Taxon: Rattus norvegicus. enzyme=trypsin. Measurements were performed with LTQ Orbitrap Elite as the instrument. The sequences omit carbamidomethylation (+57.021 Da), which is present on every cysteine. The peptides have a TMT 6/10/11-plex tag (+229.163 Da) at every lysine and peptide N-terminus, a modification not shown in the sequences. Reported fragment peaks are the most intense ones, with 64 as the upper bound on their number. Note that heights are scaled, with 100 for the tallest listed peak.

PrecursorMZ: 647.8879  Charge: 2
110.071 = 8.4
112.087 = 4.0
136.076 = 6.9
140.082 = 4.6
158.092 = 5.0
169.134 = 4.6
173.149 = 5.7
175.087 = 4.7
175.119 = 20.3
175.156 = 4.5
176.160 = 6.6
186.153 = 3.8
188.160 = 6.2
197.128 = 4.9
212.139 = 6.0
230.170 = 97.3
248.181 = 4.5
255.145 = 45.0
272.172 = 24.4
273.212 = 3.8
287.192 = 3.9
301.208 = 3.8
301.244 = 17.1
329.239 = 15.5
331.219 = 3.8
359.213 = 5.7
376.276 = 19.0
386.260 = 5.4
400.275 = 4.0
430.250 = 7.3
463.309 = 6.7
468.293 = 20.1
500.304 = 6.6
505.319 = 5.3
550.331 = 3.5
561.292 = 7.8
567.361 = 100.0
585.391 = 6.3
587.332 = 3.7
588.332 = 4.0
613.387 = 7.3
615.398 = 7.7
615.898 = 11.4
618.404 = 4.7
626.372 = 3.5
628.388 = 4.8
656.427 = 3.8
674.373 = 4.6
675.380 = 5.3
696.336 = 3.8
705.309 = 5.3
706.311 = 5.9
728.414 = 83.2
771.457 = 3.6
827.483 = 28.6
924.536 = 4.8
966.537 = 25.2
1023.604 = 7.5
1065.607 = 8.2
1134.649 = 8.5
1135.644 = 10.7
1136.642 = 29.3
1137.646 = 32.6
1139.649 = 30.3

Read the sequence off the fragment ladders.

The precursor's neutral mass is 1293.761 Da, given m/z 647.8879 and charge 2+.

y-ion ladder, read starting at the C-terminus, from H2O plus a proton (19.018):
y1 175.119: +156.101 = R
y2 272.172: +97.053 = P
y4 468.293: +196.121 = a mass that would fit P + V
y5 567.361: +99.068 = V
y? 966.537: +399.176 = residues not identified by this step
From the last y ion up to MH+: 328.23 = V with the terminal +229.16

In the b series, reading runs from the N-terminus and begins at a proton (1.007):
b1 329.239: +328.232 = V with the terminal +229.16
b2 386.260: +57.021 = G
b? 500.304: +114.044 = a gap consistent with N, or G + G
b? 613.387: +113.083 = L/I
b? 728.414: +115.027 = D
b? 827.483: +99.069 = V
b? 924.536: +97.053 = P
b? 1023.604: +99.068 = V
Last b -> MH+ - H2O (whole peptide): 253.15 = a mass that would fit P + R

Result: VG[114.044 Da]LDVPVPR, incomplete where a mass is shown. I and L are not distinguished.

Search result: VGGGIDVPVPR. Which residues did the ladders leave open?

114.044 Da is GG, whose residues add up to 114.043.
Whole peptide: calculated 1293.761 Da, measured 1293.761.

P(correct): 0.99
Identified fragments: 112.087 imm(R-NH3), 158.092 y1-NH3, 169.134 int VP-CO, 175.119 y1, 197.128 int VP, 230.170 whole tag, 255.145 y2-NH3, 272.172 y2, 301.244 a1, 329.239 b1, 386.260 b2, 468.293 y4, 500.304 b4, 550.331 y5-NH3, 567.361 y5, 585.391 a5, 613.387 b5, 728.414 b6, 827.483 b7, 924.536 b8, 966.537 y10, 1023.604 b9